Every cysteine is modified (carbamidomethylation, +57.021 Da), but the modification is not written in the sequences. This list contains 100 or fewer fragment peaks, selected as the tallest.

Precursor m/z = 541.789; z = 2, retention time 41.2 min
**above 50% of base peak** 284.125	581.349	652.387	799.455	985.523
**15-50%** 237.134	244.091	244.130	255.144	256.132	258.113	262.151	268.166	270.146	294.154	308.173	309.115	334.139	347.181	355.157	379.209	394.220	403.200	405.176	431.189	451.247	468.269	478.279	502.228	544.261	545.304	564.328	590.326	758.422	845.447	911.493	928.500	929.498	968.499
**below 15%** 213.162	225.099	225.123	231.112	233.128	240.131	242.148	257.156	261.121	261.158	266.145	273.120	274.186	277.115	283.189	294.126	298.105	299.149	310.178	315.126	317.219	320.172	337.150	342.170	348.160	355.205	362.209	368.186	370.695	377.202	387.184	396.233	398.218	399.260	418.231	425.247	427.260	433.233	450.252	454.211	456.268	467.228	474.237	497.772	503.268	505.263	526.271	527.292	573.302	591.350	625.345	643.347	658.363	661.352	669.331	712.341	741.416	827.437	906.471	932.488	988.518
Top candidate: PGEFAIGHVR
Assignment confidence: 99%
Modifications: none
Monoisotopic mass: 1081.5669 Da
Matched intensity: 44%
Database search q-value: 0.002
Observed mass: 1081.563 Da
Peptide ends: one end was not made by the enzyme
Residues the ladder does not order: G7-H8, V9-R10
Annotated peaks: 985.52: y(9), 652.39: y(6), 799.46: y(7), 581.35: y(5), 284.13: b(3), 468.27: y(4), 564.33: y(5)-NH3, 334.14: int(GEF), 256.13: a(3), 294.15: int(GHV), 451.25: y(4)-NH3, 394.22: y(3)-NH3, 431.19: b(4), 308.17: int(IGH), 405.18: int(GEFA), 379.21: int(AIGH), 928.50: y(8), 968.50: y(9)-NH3, 502.23: b(5), 474.24: a(5), 242.15: int(AIG), 274.19: y(2), 257.16: y(2)-NH3, 450.25: y(4)-H2O

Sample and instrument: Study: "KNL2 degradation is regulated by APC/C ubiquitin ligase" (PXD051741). Source species: Arabidopsis thaliana. Recorded for this sample: extract: IgG bead affinity purification, in-gel tryptic digest. Digested with trypsin. What were the spectra measured on? maXis.